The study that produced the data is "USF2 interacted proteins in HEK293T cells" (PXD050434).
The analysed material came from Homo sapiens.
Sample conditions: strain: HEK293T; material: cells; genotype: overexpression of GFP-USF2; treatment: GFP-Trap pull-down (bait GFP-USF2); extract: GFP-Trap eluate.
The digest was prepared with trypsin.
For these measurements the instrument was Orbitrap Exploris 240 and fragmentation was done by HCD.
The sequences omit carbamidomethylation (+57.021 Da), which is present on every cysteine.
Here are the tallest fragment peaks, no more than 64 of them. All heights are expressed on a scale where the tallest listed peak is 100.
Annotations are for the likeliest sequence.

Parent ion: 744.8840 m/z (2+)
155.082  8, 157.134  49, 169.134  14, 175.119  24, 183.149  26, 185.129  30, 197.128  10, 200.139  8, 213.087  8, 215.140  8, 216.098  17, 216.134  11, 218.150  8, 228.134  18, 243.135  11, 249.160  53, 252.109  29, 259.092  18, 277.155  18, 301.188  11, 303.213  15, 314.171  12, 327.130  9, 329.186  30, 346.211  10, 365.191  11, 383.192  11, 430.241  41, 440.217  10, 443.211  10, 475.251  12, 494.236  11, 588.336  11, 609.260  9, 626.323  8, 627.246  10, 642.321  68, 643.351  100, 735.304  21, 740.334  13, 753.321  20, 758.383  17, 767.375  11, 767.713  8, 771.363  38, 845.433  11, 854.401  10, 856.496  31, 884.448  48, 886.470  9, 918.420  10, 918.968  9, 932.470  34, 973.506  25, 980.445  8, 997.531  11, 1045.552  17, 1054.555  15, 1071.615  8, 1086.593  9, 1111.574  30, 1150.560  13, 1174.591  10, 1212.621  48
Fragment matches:
175.119	y1 +R
430.241	y4 +TPG
642.321	y6 +PD
771.363	y7 +E
884.448	y8 +I
997.531	y9 +L
1054.555	y10 +G
1111.574	y11 +G
1212.621	y12 +T
277.155	b2 +YL
249.160	a2
216.098	internal-TGG
228.134	internal-GGL
Candidates:
1) YLTGGLIEPDTPGR, secure
PTMs: none; Elemental formula: C66H105N17O22; Calculated mass: 1487.7620 Da; Cleavages seen: 9 of 13; Precursor neutral mass: 1487.753 Da; Order not fixed by the main ion series: Y1-L2, P9-D10, T11-G13